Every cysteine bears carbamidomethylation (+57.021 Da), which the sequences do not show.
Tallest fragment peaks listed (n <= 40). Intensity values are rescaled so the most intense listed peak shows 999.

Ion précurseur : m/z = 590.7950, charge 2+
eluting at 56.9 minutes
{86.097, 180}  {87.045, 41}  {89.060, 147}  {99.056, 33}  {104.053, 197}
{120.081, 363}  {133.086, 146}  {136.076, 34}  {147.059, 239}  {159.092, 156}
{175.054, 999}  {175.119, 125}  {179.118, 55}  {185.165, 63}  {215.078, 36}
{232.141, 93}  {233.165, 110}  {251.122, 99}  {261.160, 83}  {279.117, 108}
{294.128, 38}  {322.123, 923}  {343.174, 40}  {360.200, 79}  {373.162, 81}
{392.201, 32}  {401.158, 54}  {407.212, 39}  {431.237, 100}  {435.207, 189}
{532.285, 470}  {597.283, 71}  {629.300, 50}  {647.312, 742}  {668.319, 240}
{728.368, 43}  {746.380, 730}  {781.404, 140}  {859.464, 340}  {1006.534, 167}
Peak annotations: 175.119 (y1), 232.141 (y2), 360.200 (y3), 431.237 (y4), 532.285 (y5), 647.312 (y6), 746.380 (y7), 859.464 (y8), 1006.534 (y9), 175.054 (b1), 322.123 (b2), 435.207 (b3), 343.174 (y3-NH3), 629.300 (y6-H2O), 728.368 (y7-H2O), 147.059 (a1), 294.128 (a2), 407.212 (a3), 233.165 (int. FL-CO), 261.160 (int. FL), 86.097 (Imm-L/I), 104.053 (Imm-M), 120.081 (Imm-F)
First choice: [Carbamyl]-MFLVDTAQGR
Probability correct: 90%
Could also be: none
Modified residues: carbamylation on the N-terminus
Elemental formula: C50H81N15O16S
Monoisotopic mass: 1179.5706 Da
Error: +4.1 ppm
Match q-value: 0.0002
Protein's organism: Candidatus Nitrospira

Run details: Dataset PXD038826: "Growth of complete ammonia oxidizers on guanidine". The sample is from Candidatus Nitrospira inopinata. Proteolysis was carried out with trypsin. Fragmentation was carried out by HCD, with Q Exactive HF as the instrument.